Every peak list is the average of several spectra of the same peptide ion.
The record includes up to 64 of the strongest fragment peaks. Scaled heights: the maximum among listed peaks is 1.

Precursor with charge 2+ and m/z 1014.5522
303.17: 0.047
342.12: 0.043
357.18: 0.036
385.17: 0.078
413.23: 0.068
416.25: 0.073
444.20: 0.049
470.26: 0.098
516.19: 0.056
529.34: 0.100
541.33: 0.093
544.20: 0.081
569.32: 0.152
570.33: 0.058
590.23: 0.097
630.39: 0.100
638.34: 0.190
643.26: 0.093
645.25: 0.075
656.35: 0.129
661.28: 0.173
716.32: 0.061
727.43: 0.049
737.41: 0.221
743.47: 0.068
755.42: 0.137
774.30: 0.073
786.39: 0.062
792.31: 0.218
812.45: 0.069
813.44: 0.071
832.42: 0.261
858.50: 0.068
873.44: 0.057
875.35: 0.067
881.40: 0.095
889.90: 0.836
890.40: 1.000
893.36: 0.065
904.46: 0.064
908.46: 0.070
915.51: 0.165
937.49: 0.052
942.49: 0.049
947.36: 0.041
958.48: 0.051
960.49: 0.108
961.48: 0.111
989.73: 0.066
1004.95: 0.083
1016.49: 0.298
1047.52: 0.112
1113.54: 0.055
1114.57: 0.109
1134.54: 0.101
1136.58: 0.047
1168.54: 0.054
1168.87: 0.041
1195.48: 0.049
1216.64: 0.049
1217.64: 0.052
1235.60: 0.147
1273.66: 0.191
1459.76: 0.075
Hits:
#1 VIAEGVSVGSDVGDLTLLQR | secure, 99%
PTMs: none
Fragment matches:
303.17: 0.047 [y2]
342.12: 0.043 [none]
357.18: 0.036 [int(AEGV)]
385.17: 0.078 [none]
413.23: 0.068 [b4]
416.25: 0.073 [y3]
444.20: 0.049 [none]
470.26: 0.098 [b5]
516.19: 0.056 [none]
529.34: 0.100 [y4]
541.33: 0.093 [a6]
544.20: 0.081 [none]
569.32: 0.152 [b6]
570.33: 0.058 [b6 isotope]
590.23: 0.097 [none]
630.39: 0.100 [y5]
638.34: 0.190 [b7-H2O]
643.26: 0.093 [none]
645.25: 0.075 [none]
656.35: 0.129 [b7]
661.28: 0.173 [none]
716.32: 0.061 [none]
727.43: 0.049 [a8]
737.41: 0.221 [b8-H2O]
743.47: 0.068 [y6]
755.42: 0.137 [b8]
774.30: 0.073 [none]
786.39: 0.062 [none]
792.31: 0.218 [none]
812.45: 0.069 [b9]
813.44: 0.071 [b9 isotope]
832.42: 0.261 [none]
858.50: 0.068 [y7]
873.44: 0.057 [none]
875.35: 0.067 [none]
881.40: 0.095 [none]
889.90: 0.836 [none]
890.40: 1.000 [none]
893.36: 0.065 [none]
904.46: 0.064 [none]
908.46: 0.070 [y18++]
915.51: 0.165 [y8]
937.49: 0.052 [none]
942.49: 0.049 [none]
947.36: 0.041 [none]
958.48: 0.051 [none]
960.49: 0.108 [none]
961.48: 0.111 [none]
989.73: 0.066 [none]
1004.95: 0.083 [none]
1016.49: 0.298 [none]
1047.52: 0.112 [none]
1113.54: 0.055 [none]
1114.57: 0.109 [none]
1134.54: 0.101 [none]
1136.58: 0.047 [none]
1168.54: 0.054 [none]
1168.87: 0.041 [none]
1195.48: 0.049 [none]
1216.64: 0.049 [y11]
1217.64: 0.052 [y11 isotope]
1235.60: 0.147 [none]
1273.66: 0.191 [y12]
1459.76: 0.075 [y14]

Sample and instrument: Organism: Zea mays. These are CID spectra.